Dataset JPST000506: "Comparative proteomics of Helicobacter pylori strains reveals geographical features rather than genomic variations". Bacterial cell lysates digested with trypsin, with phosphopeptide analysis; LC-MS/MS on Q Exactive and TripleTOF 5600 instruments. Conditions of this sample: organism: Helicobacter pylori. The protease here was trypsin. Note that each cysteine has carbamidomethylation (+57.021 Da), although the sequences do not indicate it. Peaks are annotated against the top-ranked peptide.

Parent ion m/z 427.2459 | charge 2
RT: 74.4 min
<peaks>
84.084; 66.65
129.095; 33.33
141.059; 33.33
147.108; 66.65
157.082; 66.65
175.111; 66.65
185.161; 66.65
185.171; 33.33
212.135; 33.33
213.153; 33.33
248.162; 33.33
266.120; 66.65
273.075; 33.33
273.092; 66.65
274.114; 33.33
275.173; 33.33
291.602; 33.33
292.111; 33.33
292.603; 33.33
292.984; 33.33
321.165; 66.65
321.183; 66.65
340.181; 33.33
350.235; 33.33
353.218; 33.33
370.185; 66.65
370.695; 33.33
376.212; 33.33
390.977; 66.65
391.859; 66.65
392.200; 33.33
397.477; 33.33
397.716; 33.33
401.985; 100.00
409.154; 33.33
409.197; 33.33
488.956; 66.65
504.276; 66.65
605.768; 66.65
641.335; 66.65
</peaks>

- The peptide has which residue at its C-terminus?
  Lysine, symbol K.

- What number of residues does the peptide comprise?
  A total of 7 residues.

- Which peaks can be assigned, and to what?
  147.11 y1 +K
275.17 y2 +Q
376.21 y3 +T
504.28 y4 +Q
641.34 y5 +H
321.17 y5 2+
370.70 y6 2+ +V
213.15 b2 +LV
185.16 a2

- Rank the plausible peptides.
  LVHQTQK (confidence 99%)

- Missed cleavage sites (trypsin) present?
  No missed cleavages.

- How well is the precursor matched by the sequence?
  -5.3 ppm, based on a calculated m/z of 427.2482.

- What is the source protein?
  Chaperone protein DnaK (dnaK, A0ABD6QWC7, Helicobacter pylori), residues 536 to 542.

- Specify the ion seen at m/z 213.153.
  The ion b2 gives the peak at m/z 213.153; it corresponds to the first 2 residues (LV), charge 1+.